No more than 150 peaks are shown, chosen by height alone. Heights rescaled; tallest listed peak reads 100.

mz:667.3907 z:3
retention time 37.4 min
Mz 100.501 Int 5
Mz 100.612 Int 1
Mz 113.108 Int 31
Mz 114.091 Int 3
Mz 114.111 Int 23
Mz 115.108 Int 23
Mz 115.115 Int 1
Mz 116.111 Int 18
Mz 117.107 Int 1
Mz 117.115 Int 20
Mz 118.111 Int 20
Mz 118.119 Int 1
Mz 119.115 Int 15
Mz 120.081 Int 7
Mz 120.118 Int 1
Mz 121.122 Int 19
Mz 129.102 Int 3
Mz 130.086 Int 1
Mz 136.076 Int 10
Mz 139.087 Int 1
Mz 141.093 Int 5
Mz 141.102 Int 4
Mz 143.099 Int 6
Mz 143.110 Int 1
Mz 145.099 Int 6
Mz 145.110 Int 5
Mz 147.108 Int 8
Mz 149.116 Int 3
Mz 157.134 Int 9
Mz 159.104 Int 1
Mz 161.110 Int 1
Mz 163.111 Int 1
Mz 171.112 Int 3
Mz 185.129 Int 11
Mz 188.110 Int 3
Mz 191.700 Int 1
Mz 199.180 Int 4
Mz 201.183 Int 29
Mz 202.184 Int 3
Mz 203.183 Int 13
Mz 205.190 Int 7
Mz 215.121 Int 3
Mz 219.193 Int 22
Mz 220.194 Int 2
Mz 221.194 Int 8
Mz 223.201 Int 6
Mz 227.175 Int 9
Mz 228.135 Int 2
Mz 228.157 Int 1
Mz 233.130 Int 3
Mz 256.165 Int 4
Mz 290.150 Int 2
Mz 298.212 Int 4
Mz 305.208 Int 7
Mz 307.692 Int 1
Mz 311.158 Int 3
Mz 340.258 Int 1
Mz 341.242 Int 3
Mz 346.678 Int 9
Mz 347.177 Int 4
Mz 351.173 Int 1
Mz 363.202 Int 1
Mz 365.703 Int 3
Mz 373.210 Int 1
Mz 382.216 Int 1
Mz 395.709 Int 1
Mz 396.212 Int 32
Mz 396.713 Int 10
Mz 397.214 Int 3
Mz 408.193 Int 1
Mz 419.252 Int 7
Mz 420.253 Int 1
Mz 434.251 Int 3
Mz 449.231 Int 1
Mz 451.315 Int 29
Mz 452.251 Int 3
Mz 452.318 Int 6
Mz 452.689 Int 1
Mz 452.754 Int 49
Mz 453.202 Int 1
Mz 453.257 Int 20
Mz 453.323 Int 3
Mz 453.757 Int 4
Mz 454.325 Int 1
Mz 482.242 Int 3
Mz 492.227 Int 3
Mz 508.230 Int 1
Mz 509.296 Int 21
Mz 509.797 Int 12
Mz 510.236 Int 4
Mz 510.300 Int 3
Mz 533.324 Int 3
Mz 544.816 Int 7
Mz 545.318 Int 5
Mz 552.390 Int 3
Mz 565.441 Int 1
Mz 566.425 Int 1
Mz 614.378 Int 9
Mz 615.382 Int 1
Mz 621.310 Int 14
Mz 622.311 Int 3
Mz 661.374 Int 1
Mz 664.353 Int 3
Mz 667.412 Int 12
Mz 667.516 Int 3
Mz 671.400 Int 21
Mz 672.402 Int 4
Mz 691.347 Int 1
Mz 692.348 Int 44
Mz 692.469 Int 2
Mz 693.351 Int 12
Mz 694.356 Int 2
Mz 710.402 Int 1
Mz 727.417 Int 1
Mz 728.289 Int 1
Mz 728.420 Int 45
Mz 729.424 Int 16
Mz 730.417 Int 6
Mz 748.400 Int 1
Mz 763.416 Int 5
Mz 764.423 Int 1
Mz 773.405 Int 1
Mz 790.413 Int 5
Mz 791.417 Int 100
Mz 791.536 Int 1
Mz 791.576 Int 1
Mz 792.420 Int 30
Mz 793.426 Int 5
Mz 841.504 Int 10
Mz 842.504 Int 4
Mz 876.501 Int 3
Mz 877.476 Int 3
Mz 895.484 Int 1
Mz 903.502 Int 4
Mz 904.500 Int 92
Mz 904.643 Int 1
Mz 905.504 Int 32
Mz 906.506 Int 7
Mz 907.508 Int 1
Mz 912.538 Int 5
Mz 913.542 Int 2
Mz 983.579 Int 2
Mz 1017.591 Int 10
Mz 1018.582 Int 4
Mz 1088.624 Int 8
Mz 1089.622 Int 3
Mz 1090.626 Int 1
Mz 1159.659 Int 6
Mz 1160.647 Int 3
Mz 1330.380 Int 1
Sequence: [+304.2054]-NSDAVLLAAIGGYK[+304.2054]
Probability: 99%
Modified residues: an iTRAQ 8-plex tag on the N-terminus and an iTRAQ 8-plex tag on K14; Calculated monoisotopic mass: 1999.1563 Da; Precursor mass error: -3.0 ppm; Bonds covered: 12 of 13; Source protein: 3-isopropylmalate dehydrogenase (leuB, B0JFP8); Location: 67-80; Species: Microcystis aeruginosa; Observed mass: 1999.150 Da; Order not shown by the fragments: S2-D3
Assigned peaks:
- b5, 791.417
- b6, 904.500
- y4, 728.420
- b4, 692.348
- b6 13C, 905.504
- reporter, 113.108
- b5 13C, 792.420
- y1, 451.315
- reporter, 114.111
- reporter, 115.108
- y3, 671.400
- reporter, 117.115
- reporter, 118.111
- reporter, 121.122
- reporter, 116.111
- y4 13C, 729.424
- reporter, 119.115
- b3, 621.310
- b4 13C, 693.351
- int LA, 185.129
- b7, 1017.591
- y5, 841.504
- imm(Y), 136.076
- int LA-CO, 157.134
- int LL, 227.175
- y2, 614.378
- b8, 1088.624
- b1, 419.252
- b6 13C2, 906.506
- y1 13C, 452.318
- b9, 1159.659
- a5, 763.416
- y6, 912.538
- b5 13C2, 793.426
- y3 13C, 672.402
- int LL-CO, 199.180
- int LAA, 256.165
- int LLA, 298.212
- y5 13C, 842.504
- b8 13C, 1089.622
- b3 13C, 622.311
- a6, 876.501
- a4, 664.353
- int AV, 171.112
- y7, 983.579
- int IGG, 228.135
- b4 13C2, 694.356
- y6 13C, 913.542
- reporter, 115.115
- b6 13C3, 907.508
- reporter, 117.107
- y2++, 307.692
- a5 13C, 764.423
- y2 13C, 615.382
- b5-H2O, 773.405
- reporter, 118.119
- b1 13C, 420.253
- reporter, 120.118
- b8 13C2, 1090.626

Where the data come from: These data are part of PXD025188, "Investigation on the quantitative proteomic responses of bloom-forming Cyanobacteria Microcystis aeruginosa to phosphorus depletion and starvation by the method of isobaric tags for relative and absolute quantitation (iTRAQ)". The sample derives from Microcystis aeruginosa. Recorded for this sample: strain: FACHB-905; material: cells; medium: BG-11 with varied phosphorus; time: 7 days; mixed conditions: phosphorus 5.4 mg/L (2 replicates), 0.054 mg/L (3 replicates), 0 mg/L (3 replicates); fraction: SCX fraction 5. Digest: trypsin. Mass spectrometer: Q Exactive HF. Fragmentation method: HCD.